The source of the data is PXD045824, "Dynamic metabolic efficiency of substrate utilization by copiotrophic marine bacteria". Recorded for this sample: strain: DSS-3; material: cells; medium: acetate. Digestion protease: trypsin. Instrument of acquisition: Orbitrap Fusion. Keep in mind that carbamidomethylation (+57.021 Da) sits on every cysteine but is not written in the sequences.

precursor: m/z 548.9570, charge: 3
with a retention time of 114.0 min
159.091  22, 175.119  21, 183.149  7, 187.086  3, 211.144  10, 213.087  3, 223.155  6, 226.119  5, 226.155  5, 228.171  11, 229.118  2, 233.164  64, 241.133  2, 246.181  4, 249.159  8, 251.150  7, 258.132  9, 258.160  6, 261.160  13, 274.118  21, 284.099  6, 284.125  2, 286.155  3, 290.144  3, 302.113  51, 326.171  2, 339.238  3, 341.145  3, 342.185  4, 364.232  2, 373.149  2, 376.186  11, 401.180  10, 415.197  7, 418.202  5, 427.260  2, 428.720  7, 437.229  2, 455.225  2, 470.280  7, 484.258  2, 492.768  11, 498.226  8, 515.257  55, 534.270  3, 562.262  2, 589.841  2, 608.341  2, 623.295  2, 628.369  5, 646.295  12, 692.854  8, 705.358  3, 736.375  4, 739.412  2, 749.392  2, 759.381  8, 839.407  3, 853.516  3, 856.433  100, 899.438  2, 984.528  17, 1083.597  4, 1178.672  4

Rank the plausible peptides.
FLDWVKPLMPQDR
Probability correct: 99%

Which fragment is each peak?
856.433 [y7], 233.164 [a2], 515.257 [y4], 302.113 [int(DW)], 159.091 [imm(W)], 175.119 [y1], 274.118 [int(DW-CO)], 984.528 [y8], 261.160 [b2], 646.295 [y5], 492.768 [y8++], 376.186 [b3], 228.171 [int(VK)], 211.144 [int(PL)], 401.180 [y3-NH3], 258.132 [y4++], 692.854 [y11++], 498.226 [y4-NH3], 759.381 [y6], 428.720 [y7++], 415.197 [int(LDW)], 183.149 [int(PL-CO)], 470.280 [int(KPLM)], 258.160 [int(WV-CO)], 226.155 [int(KP)], 418.202 [y3], 226.119 [int(PQ)], 342.185 [int(PLM)], 1083.597 [y9], 339.238 [int(KPL)], 839.407 [y7-NH3], 341.145 [int(PQD)], 286.155 [int(WV)], 534.270 [a4], 290.144 [y2], 562.262 [b4], 484.258 [y8-NH3++], 229.118 [int(LD)], 749.392 [y12++]

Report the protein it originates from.
MOSC domain protein (SPO0531, Q5LW12, Ruegeria pomeroyi), residues 100 to 112.

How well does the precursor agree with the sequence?
Calculated m/z: 548.9571; error: -0.1 ppm.

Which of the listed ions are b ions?
b2, b3 and b4.